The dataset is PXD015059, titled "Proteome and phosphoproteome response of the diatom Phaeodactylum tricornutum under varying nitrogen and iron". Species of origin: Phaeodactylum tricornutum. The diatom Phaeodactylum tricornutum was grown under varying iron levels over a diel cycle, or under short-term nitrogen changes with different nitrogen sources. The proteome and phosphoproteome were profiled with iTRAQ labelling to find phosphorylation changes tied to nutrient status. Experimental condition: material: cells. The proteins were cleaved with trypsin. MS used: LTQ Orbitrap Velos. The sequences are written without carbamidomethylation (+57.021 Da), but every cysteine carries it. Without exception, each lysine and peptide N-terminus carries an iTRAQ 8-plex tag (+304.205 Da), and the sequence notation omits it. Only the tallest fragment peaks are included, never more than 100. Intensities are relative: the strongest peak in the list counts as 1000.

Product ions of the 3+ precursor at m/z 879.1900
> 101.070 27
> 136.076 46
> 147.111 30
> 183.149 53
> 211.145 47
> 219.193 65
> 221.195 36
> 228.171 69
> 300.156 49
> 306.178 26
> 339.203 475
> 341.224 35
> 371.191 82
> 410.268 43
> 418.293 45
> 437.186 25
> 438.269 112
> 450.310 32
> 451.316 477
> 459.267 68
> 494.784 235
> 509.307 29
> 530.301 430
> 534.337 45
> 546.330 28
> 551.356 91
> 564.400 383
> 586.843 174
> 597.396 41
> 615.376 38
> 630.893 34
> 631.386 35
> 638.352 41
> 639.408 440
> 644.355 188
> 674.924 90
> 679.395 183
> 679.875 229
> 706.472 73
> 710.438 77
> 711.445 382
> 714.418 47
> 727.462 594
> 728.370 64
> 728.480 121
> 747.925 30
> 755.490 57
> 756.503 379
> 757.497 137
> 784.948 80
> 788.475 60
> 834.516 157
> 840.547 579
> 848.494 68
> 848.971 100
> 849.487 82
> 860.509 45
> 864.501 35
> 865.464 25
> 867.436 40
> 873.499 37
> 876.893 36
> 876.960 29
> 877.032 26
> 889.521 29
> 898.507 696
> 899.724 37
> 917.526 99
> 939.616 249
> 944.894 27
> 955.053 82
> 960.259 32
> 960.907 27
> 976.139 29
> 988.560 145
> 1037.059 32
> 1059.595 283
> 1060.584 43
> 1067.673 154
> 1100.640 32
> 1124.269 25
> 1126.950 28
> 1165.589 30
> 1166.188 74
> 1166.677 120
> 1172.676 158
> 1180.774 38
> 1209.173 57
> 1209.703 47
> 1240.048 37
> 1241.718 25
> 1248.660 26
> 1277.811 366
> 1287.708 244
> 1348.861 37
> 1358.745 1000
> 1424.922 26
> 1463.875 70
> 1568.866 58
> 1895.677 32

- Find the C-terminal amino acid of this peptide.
  K, lysine.

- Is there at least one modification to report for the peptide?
  Negative.

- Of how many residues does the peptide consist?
  A total of 18 residues.

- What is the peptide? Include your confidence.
  LQELEAALDAPLQVLYLK (very high, 99%)

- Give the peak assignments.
  101.070 [imm Q], 136.076 [imm Y], 183.149 [internal PL-CO], 211.145 [internal PL], 300.156 [internal ALD], 339.203 [internal PLQ], 371.191 [internal QEL], 418.293 [b1], 438.269 [internal PLQV], 451.316 [y1], 534.337 [y6 2+], 551.356 [internal PLQVL], 564.400 [y2], 630.893 [y8-NH3 2+], 639.408 [y8 2+], 674.924 [y9 2+], 710.438 [y3-NH3], 714.418 [internal PLQVLY], 727.462 [y3], 788.475 [b4], 840.547 [y4], 873.499 [parent-NH3 3+], 889.521 [a5], 917.526 [b5], 939.616 [y5], 988.560 [b6], 1059.595 [b7], 1067.673 [y6], 1100.640 [y17-H2O 2+], 1172.676 [b8], 1277.811 [y8], 1287.708 [b9], 1348.861 [y9], 1358.745 [b10], 1463.875 [y10], 1568.866 [b12]

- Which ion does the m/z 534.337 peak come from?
  Peak at m/z 534.337, assigned y6 2+: the last 6 residues (QVLYLK), charge 2+.

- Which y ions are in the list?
  y1, y2, y3, y4, y5, y6, y8, y9 and y10.

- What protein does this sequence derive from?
  Uncharacterized protein (PTTT1_LOCUS23525, A0A8J9X434), residues 119 to 136.

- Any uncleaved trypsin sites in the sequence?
  There are none.